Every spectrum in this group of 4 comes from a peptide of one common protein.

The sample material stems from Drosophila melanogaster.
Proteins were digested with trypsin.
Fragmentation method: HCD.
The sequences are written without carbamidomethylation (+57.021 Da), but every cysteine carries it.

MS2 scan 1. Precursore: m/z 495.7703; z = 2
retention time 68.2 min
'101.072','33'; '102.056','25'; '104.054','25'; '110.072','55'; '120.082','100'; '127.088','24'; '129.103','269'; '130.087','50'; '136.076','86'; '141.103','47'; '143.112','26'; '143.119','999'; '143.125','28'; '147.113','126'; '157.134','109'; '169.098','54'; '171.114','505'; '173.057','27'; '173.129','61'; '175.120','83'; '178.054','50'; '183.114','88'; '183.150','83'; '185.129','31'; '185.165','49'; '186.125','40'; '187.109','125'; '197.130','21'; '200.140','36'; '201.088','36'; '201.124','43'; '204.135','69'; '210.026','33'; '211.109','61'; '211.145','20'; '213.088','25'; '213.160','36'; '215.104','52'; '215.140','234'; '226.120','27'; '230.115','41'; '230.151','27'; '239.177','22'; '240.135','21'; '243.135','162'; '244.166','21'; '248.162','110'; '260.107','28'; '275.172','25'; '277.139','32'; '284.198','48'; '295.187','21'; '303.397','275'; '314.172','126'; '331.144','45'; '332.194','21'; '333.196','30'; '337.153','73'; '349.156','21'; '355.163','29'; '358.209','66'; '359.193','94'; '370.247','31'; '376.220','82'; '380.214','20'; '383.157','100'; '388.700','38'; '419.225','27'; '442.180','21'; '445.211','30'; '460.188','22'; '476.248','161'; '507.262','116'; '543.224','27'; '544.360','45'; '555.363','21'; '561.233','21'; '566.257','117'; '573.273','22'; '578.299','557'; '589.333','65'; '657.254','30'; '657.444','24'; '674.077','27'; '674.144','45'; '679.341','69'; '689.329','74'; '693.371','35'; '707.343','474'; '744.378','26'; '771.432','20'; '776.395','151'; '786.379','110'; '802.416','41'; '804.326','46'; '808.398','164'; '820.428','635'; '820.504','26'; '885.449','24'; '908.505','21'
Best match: AVLEAMQTK, probability 99%
Fragment annotation: {"101.072": "immonium Q", "102.056": "immonium E", "104.054": "immonium M", "129.103": "y1-H2O", "130.087": "y1-NH3", "143.119": "a2", "147.113": "y1", "171.114": "b2", "185.165": "internal VL-CO", "201.088": "internal EA", "213.160": "internal VL", "215.140": "internal LE-CO", "230.115": "internal QT", "230.151": "y2-H2O", "243.135": "internal LE", "248.162": "y2", "260.107": "internal MQ", "284.198": "b3", "314.172": "internal LEA", "331.144": "internal AMQ", "358.209": "y3-H2O", "359.193": "y3-NH3", "376.220": "y3", "445.211": "internal LEAM", "460.188": "internal EAMQ", "507.262": "y4", "578.299": "y5", "689.329": "y6-H2O", "707.343": "y6", "802.416": "y7-H2O", "820.428": "y7"}

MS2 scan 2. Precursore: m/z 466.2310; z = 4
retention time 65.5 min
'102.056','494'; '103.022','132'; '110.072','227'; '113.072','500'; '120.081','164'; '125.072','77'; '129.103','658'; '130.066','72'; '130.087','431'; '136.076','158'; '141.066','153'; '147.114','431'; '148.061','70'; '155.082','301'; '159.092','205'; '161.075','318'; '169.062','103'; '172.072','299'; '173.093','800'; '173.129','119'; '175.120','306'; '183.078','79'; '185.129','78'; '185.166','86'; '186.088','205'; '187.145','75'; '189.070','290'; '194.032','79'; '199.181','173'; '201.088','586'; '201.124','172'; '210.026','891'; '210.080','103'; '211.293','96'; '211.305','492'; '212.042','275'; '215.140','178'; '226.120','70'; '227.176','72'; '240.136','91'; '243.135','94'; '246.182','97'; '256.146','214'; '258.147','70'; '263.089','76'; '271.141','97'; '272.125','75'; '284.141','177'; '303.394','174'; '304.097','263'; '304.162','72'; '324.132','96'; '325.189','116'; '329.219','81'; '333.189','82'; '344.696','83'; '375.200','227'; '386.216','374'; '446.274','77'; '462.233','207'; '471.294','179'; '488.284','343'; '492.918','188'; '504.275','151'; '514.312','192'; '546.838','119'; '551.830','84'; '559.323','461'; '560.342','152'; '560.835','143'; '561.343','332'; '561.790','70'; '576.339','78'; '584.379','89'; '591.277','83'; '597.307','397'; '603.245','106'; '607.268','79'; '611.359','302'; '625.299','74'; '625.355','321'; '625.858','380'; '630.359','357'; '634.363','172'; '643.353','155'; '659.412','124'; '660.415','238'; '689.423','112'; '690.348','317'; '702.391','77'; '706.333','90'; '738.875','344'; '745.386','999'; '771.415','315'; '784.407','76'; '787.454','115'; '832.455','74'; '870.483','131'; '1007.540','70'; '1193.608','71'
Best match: AEANPWADHVQEKPNR, probability 99%
Fragment annotation: {"102.056": "immonium E", "110.072": "immonium H", "159.092": "immonium W", "173.093": "a2", "175.120": "y1", "183.078": "b2-H2O", "201.088": "b2", "272.125": "b3", "324.132": "internal ADH", "386.216": "y3", "492.918": "y12^3", "504.275": "y8^2", "514.312": "y4", "561.790": "y9^2", "597.307": "y10^2", "607.268": "internal PWADH", "643.353": "y5", "690.348": "y11^2", "706.333": "internal PWADHV", "738.875": "y12^2", "771.415": "y6", "870.483": "y7", "1007.540": "y8", "1193.608": "y10"}
Further peaks fit a co-eluting peptide: GMDAALAER [z=2] - b2 189.070, b3 304.097, y2 304.162, y3 375.200, y4 488.284, y5 559.323, y6 630.359, y7 745.386

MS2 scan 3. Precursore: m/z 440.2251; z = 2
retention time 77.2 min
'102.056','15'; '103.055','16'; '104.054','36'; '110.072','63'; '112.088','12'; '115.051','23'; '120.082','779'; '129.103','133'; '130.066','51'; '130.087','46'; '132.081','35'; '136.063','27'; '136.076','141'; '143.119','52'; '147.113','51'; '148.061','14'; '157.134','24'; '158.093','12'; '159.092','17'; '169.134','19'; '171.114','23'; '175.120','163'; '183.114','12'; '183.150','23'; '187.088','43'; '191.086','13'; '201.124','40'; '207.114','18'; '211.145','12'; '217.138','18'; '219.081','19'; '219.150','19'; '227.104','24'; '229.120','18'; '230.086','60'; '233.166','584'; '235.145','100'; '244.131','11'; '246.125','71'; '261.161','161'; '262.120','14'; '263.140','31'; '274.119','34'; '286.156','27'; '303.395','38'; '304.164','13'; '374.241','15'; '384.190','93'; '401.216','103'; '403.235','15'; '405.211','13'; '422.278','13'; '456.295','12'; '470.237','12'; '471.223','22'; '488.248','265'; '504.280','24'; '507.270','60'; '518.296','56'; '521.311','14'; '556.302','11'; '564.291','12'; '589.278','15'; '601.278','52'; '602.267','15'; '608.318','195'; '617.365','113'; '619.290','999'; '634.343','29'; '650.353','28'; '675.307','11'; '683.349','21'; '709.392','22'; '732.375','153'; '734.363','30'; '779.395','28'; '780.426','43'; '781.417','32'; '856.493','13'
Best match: FLMSPER, probability 99%
Fragment annotation: {"102.056": "immonium E", "104.054": "immonium M", "112.088": "immonium R-NH3", "120.082": "immonium F", "158.093": "y1-NH3", "175.120": "y1", "191.086": "internal MS-CO", "219.081": "internal MS", "227.104": "internal PE", "233.166": "a2", "261.161": "b2", "304.164": "y2", "384.190": "y3-NH3", "401.216": "y3", "470.237": "y4-H2O", "471.223": "y4-NH3", "488.248": "y4", "601.278": "y5-H2O", "602.267": "y5-NH3", "619.290": "y5", "732.375": "y6"}
Further peaks fit a co-eluting peptide: VEEFNLK [z=2] - y1 147.113, b2 229.120, y3 374.241, y4 521.311, y5 650.353, y6 779.395

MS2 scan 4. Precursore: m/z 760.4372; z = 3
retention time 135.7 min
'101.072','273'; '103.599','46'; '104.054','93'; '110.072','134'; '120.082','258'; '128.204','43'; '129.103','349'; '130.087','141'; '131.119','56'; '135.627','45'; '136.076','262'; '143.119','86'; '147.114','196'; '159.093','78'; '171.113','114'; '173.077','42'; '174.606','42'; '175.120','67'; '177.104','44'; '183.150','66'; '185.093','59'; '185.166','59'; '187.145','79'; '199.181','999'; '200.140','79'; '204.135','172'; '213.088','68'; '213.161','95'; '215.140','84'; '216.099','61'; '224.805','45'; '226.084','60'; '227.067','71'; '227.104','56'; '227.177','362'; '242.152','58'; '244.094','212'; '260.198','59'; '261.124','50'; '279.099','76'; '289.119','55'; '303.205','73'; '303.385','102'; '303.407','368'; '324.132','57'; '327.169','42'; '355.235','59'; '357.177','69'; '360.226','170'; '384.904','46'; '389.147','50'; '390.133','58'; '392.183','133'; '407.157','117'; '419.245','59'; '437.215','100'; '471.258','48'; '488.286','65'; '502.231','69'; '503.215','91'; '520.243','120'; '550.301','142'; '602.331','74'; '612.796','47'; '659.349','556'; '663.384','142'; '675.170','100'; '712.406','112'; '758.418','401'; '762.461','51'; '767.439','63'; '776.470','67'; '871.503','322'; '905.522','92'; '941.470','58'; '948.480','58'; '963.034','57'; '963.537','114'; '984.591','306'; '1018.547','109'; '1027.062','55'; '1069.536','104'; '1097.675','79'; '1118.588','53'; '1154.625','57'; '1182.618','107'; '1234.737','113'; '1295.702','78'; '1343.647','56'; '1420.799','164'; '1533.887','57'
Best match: LLQDYLIGEHLLLVGNQGVGK, probability 99%
Fragment annotation: {"101.072": "immonium Q", "110.072": "immonium H", "129.103": "y1-H2O", "130.087": "y1-NH3", "136.076": "immonium Y", "143.119": "internal IG-CO", "147.114": "y1", "171.113": "internal IG", "185.166": "internal LV-CO", "199.181": "a2", "204.135": "y2", "213.161": "internal LV", "216.099": "internal QD-CO", "227.177": "b2", "242.152": "internal LQ", "244.094": "internal QD", "279.099": "internal DY", "303.205": "y3", "324.132": "internal GEH", "355.235": "b3", "357.177": "internal LQD", "360.226": "y4", "392.183": "internal DYL", "407.157": "internal QDY", "437.215": "internal IGEH", "471.258": "y5-NH3", "488.286": "y5", "520.243": "internal LQDY", "602.331": "y6", "659.349": "y7", "758.418": "y8", "767.439": "y15^2", "871.503": "y9", "905.522": "y17^2", "963.034": "y18^2", "963.537": "y18^2+i", "984.591": "y10", "1018.547": "y19-NH3^2", "1027.062": "y19^2", "1097.675": "y11", "1154.625": "a10", "1182.618": "b10", "1234.737": "y12", "1295.702": "b11", "1420.799": "y14", "1533.887": "y15"}

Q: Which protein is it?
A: von Willebrand factor A domain-containing protein 8 (c12.2, M9PHH0).

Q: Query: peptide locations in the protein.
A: FLMSPER (212-218), LLQDYLIGEHLLLVGNQGVGK (761-781), AVLEAMQTK (1155-1163), AEANPWADHVQEKPNR (1198-1213).

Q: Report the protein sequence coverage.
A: 53 of its 1403 residues (4%).